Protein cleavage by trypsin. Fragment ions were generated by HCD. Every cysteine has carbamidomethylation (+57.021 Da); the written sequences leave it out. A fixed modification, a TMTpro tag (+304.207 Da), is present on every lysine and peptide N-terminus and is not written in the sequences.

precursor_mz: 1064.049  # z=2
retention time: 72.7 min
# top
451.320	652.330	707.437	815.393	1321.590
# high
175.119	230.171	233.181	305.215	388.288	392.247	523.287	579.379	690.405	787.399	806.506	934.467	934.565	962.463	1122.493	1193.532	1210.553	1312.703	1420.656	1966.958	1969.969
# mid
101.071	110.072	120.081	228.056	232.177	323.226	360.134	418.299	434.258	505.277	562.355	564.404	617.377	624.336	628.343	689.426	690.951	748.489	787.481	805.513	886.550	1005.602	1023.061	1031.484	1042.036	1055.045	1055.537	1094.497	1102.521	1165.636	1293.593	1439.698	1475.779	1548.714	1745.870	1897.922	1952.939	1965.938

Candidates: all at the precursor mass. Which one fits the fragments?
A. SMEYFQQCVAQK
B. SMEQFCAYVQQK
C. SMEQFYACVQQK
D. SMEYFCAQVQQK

SMEYFCAQVQQK (D).

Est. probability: 99%
Ion assignments:
| m/z | ion |
|---|---|
| 451.32 | y1 |
| 579.38 | y2 |
| 707.44 | y3 |
| 806.51 | y4 |
| 934.57 | y5 |
| 1005.60 | y6 |
| 1165.64 | y7 |
| 1312.70 | y8 |
| 392.25 | b1 |
| 523.29 | b2 |
| 652.33 | b3 |
| 815.39 | b4 |
| 962.46 | b5 |
| 1122.49 | b6 |
| 1193.53 | b7 |
| 1321.59 | b8 |
| 1420.66 | b9 |
| 1548.71 | b10 |
| 562.36 | y2-NH3 |
| 689.43 | y3-H2O |
| 690.41 | y3-NH3 |
| 505.28 | b2-H2O |
| 624.34 | a3 |
| 787.40 | a4 |
| 934.47 | a5 |
| 1094.50 | a6 |
| 1293.59 | a8 |
| 1055.05 | precursor-H2O++ |
| 1055.54 | precursor-NH3++ |
| 360.13 | int(CAQ) |
| 101.07 | immonium Q |
| 120.08 | immonium F |
| 305.22 | intact tag |